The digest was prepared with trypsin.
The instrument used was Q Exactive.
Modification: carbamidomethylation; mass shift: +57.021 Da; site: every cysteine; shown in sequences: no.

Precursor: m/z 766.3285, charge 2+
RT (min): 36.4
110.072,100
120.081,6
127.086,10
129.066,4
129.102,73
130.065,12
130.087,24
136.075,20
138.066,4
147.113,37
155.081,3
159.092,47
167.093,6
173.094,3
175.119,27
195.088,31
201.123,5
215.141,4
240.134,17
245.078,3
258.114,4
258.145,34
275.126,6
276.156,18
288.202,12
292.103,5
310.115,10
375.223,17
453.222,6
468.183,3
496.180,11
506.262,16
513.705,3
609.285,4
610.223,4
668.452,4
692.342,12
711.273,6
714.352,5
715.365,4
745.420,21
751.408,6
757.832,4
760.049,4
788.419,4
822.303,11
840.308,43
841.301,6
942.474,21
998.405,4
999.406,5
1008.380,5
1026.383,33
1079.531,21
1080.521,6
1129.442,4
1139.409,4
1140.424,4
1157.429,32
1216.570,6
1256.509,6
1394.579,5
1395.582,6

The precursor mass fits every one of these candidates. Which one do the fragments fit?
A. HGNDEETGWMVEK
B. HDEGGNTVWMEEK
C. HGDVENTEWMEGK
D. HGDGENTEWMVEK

Choice D (HGDGENTEWMVEK).

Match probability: 99%
Fragment annotation: Imm-H 110.072 | y1-H2O 129.102 | y1-NH3 130.087 | y1 147.113 | Imm-W 159.092 | a2 167.093 | b2 195.088 | y2-H2O 258.145 | y2 276.156 | b3-H2O 292.103 | b3 310.115 | y3 375.223 | a5 468.183 | b5 496.180 | y4 506.262 | b9^2 513.705 | b6 610.223 | y5 692.342 | b7 711.273 | b8-H2O 822.303 | b8 840.308 | b9-H2O 1008.380 | b9 1026.383 | a10 1129.442 | b10-H2O 1139.409 | b10-NH3 1140.424 | b10 1157.429 | b11 1256.509 | y12 1394.579 | y12 isotope 1395.582